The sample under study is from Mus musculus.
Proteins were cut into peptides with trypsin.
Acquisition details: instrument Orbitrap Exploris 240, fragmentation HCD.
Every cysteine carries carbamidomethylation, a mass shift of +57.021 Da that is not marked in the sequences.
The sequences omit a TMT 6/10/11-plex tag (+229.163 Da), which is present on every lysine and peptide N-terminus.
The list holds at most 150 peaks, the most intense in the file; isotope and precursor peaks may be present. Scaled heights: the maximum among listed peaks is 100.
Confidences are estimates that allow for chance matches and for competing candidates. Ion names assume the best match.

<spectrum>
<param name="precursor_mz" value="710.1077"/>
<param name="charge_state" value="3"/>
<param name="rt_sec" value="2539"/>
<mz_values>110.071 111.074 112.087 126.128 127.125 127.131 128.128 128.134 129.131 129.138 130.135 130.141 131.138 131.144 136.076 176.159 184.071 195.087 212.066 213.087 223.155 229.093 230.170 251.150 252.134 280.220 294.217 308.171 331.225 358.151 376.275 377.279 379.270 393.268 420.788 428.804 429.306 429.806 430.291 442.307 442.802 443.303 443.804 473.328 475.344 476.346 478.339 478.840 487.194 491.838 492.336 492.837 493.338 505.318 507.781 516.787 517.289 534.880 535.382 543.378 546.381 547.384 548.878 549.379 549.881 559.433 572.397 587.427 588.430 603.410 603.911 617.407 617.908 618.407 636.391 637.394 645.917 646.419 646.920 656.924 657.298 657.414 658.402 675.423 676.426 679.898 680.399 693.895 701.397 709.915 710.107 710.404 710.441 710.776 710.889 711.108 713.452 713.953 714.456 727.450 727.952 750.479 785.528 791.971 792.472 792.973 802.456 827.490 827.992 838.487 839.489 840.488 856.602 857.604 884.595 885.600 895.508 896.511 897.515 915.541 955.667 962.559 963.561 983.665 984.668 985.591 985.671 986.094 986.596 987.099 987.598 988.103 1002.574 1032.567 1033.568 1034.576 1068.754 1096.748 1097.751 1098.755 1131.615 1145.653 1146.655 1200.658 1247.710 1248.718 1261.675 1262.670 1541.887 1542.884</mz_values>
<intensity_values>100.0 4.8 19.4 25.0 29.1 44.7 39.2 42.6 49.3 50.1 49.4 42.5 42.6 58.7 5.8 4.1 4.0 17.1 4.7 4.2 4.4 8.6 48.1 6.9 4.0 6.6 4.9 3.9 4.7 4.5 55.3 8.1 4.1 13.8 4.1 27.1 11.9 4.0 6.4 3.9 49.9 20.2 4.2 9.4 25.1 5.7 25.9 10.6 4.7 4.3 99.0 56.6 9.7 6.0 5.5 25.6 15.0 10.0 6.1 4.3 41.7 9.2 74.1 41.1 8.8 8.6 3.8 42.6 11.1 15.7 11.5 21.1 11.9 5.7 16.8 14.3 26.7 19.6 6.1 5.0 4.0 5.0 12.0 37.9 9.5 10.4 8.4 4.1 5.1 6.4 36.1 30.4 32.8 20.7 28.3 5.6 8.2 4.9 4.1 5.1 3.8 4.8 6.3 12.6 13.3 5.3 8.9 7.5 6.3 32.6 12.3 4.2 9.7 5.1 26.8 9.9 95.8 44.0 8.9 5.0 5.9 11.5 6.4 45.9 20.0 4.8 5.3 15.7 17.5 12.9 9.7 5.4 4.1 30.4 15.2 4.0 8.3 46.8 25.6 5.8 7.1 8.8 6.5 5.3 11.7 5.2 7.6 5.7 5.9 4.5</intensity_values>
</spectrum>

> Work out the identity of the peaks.
110.071 imm. H, 492.336 b5^2, 895.508 y6, 548.878 b6^2, 131.144 tag reporter, 492.837 b5^2 isotope, 376.275 y1, 129.138 tag reporter, 442.802 b4^2, 130.135 tag reporter, 129.131 tag reporter, 230.170 whole tag, 1096.748 b6, 983.665 b5, 127.131 tag reporter, 896.511 y6 isotope, 128.134 tag reporter, 587.427 b1, 131.138 tag reporter, 130.141 tag reporter, 546.381 y3, 549.379 b6^2 isotope, 128.128 tag reporter, 675.423 y4, 710.107 precursor^3, 710.441 precursor^3 isotope, 838.487 y5, 1032.567 y7, 127.125 tag reporter, 884.595 b4, 645.917 b8^2, 1097.751 b6 isotope, 516.787 y7^2, 475.344 y2, 126.128 tag reporter, 617.407 b7^2, 710.776 precursor^3 2nd isotope, 443.303 b4^2 isotope, 984.668 b5 isotope, 646.419 b8^2 isotope, 195.087 internal-HG, 1033.568 y7 isotope, 517.289 y7^2 isotope, 393.268 b3^2, 792.472 b10^2 isotope, 791.971 b10^2, 839.489 y5 isotope, 658.402 y4-NH3, 617.908 b7^2 isotope, 588.430 b1 isotope, 885.600 b4 isotope, 493.338 b5^2 2nd isotope, 856.602 a4, 676.426 y4 isotope, 547.384 y3 isotope, 897.515 y6 2nd isotope, 549.881 b6^2 2nd isotope, 1145.653 y8, 559.433 a1, 1068.754 a6, 377.279 y1 isotope, 827.490 b11^2, 251.150 internal-LH, 1146.655 y8 isotope, 785.528 b3, 827.992 b11^2 isotope, 646.920 b8^2 2nd isotope, 1541.887 y12, 955.667 a5, 136.076 imm. Y, 1098.755 b6 2nd isotope, 476.346 y2 isotope, 618.407 b7^2 2nd isotope, 711.108 precursor^3 3rd isotope, 507.781 y7-H2O^2, 792.973 b10^2 2nd isotope, 985.671 b5 2nd isotope, 727.450 b9^2, 857.604 a4 isotope, 657.414 y4-H2O, 294.217 b1^2, 111.074 imm. H isotope, 487.194 internal-HGYE, 1542.884 y12 isotope, 358.151 internal-HGY, 223.155 internal-LH-CO, 443.804 b4^2 2nd isotope, 840.488 y5 2nd isotope, 1034.576 y7 2nd isotope, 308.171 internal-LHG, 727.952 b9^2 isotope

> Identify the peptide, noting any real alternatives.
KPTVVLHGYEAVK, 99%

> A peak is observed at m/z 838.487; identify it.
At m/z 838.487: y5, corresponding to the last 5 residues (YEAVK), charge 1+.

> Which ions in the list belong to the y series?
y1, y2, y3, y4, y5, y6, y7, y8 and y12.

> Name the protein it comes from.
Cytochrome P450 2C37 (Cyp2c37, P56654), residues 72 to 84; number of other genes with the same peptide: 2.